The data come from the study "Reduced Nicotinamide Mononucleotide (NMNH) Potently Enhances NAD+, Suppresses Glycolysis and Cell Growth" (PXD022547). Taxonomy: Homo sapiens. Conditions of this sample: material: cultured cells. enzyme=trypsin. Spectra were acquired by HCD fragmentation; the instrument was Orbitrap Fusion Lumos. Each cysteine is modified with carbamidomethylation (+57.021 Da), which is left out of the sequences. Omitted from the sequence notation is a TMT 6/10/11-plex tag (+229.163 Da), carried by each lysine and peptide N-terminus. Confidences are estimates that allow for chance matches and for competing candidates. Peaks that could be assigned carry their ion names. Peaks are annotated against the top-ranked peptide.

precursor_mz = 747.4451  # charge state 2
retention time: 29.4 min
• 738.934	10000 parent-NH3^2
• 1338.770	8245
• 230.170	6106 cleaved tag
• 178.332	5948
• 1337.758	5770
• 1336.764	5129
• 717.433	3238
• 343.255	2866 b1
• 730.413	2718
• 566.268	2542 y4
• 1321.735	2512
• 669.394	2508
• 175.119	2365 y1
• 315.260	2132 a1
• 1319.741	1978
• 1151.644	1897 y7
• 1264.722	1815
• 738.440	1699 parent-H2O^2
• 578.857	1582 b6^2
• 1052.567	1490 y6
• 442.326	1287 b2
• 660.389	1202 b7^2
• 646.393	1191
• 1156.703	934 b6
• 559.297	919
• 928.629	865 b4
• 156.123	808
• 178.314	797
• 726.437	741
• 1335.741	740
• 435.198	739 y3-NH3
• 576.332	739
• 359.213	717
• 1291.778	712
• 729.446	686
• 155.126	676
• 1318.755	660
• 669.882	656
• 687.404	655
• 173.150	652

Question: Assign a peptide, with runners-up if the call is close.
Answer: LVKENNYR
P(correct): 0.99

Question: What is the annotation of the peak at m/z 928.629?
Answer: Peak at m/z 928.629, assigned b4: the first 4 residues (LVKE), charge 1+.

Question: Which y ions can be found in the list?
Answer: y1, y4, y6 and y7.

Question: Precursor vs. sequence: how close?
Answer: The m/z calculates to 747.4457, so the error is -0.7 ppm.

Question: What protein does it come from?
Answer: THO complex subunit 3 (THOC3, Q96J01), residues 89 to 96.